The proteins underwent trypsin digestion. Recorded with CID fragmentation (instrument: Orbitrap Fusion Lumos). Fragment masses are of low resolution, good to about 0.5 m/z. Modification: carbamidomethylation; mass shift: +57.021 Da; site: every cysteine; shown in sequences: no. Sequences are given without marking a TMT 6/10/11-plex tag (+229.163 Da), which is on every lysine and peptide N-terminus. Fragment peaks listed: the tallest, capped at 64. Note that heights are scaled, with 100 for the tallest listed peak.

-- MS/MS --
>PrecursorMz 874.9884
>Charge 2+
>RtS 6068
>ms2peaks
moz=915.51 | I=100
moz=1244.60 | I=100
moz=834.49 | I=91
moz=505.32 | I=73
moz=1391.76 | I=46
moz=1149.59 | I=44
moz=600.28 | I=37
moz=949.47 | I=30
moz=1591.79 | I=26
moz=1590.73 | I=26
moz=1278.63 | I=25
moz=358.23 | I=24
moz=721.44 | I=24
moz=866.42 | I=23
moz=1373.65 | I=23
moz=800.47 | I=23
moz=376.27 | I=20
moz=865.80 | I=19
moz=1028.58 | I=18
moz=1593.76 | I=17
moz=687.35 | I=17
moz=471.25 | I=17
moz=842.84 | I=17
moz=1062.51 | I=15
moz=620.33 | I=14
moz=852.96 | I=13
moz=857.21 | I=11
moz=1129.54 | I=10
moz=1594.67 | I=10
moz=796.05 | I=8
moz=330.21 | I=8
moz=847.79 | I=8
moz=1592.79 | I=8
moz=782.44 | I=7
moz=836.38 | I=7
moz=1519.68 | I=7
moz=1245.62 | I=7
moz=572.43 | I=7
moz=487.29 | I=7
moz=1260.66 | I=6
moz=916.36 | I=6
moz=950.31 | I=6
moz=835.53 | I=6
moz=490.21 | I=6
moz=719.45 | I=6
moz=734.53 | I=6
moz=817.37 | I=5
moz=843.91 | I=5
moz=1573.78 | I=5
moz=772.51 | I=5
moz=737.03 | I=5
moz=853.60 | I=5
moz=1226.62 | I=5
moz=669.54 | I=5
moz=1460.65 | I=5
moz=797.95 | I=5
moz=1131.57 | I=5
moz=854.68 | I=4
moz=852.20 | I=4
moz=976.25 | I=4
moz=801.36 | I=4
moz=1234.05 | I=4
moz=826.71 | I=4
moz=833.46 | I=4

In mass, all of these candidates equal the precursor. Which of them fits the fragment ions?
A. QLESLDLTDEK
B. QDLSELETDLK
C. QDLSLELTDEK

Option A. Matched b and y ions by option: 20 for A, 7 for B and 12 for C.

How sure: near certain
Marked peaks: 330.21: a_1 | 358.23: b_1 | 376.27: y_1 | 471.25: b_2 | 487.29: y_2-H2O | 505.32: y_2 | 572.43: a_3 | 600.28: b_3 | 620.33: y_3 | 687.35: b_4 | 721.44: y_4 | 772.51: a_5 | 782.44: b_5-H2O | 800.47: b_5 | 801.36: b_5 M+1 | 817.37: y_5-NH3 | 834.49: y_5 | 835.53: y_5 M+1 | 865.80: p-H2O++ | 915.51: b_6 | 916.36: b_6 M+1 | 949.47: y_6 | 950.31: y_6 M+1 | 1028.58: b_7 | 1062.51: y_7 | 1129.54: b_8 | 1131.57: y_8-H2O | 1149.59: y_8 | 1226.62: b_9-H2O | 1244.60: b_9 | 1245.62: b_9 M+1 | 1260.66: y_9-H2O | 1278.63: y_9 | 1373.65: b_10 | 1391.76: y_10